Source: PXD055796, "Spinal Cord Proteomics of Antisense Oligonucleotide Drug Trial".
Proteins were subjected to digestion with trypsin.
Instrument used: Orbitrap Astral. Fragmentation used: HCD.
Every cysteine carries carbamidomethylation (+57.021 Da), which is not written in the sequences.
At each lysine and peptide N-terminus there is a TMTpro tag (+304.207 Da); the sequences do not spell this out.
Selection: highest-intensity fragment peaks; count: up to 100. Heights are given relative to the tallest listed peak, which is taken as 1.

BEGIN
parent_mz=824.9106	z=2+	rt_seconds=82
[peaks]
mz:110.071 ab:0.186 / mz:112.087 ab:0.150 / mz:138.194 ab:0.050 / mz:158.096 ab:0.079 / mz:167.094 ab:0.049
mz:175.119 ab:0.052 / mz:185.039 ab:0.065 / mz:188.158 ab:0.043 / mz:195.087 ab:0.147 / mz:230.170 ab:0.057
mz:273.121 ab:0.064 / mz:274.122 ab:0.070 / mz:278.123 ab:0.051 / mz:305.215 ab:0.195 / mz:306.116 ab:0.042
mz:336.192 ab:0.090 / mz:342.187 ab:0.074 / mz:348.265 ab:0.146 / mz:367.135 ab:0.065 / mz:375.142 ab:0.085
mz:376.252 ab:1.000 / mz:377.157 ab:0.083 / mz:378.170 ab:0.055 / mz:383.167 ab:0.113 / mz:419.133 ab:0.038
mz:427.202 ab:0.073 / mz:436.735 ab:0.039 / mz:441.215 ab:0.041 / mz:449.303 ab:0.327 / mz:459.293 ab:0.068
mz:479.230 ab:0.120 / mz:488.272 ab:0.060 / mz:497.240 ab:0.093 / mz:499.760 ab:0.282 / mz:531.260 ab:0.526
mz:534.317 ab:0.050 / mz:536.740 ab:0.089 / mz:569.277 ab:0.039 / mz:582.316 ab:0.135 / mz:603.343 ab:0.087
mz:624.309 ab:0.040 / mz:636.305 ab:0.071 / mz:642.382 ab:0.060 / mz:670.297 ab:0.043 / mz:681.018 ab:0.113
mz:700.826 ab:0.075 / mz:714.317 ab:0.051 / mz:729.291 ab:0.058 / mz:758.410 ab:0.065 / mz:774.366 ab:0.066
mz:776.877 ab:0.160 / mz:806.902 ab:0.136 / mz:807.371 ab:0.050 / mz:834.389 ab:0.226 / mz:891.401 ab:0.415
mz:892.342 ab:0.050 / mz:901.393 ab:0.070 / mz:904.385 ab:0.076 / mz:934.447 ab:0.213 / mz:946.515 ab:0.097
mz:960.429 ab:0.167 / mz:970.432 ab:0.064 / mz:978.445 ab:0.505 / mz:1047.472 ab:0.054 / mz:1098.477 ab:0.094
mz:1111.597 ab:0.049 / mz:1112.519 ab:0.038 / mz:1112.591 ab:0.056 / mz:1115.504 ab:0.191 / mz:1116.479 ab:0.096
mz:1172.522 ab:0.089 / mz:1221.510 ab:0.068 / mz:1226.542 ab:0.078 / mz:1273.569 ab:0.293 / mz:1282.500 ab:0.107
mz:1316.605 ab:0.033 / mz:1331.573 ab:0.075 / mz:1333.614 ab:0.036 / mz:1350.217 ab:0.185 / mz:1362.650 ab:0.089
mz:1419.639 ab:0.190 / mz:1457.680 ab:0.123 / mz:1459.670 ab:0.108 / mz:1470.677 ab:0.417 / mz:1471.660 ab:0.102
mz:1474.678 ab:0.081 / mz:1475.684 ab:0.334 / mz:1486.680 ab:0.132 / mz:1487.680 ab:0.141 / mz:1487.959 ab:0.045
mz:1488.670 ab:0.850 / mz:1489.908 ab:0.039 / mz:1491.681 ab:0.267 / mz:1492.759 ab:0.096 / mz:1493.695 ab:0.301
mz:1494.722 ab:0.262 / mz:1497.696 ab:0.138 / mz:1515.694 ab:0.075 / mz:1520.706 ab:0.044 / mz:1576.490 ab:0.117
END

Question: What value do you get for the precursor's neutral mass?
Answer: The m/z less the proton mass (1.00728), all multiplied by 2, is 1647.807 Da.

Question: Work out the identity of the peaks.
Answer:
  175.119 y1 +R
  834.389 y8
  891.401 y9 +G
  978.445 y10 +S
  1115.504 y11 +H
  1172.522 y12 +G
  1273.569 y13 +T
  376.252 b1 +A
  534.317 b3 +TG
  758.410 b5 +HS
  436.735 b7(2+) +GG
  1474.678 b13
  342.187 y3-H2O
  960.429 y10-H2O
  1098.477 y11-NH3
  459.293 b2-H2O
  636.305 b11-H2O(2+)
  700.826 b12-NH3(2+)
  1457.680 b13-NH3
  449.303 a2
  273.121 int. SQG
  383.167 int. TGHS
  110.071 imm H
  112.087 imm R-NH3
  305.215 cleaved tag

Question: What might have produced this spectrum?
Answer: ATGHSGGGCISQGR (confident)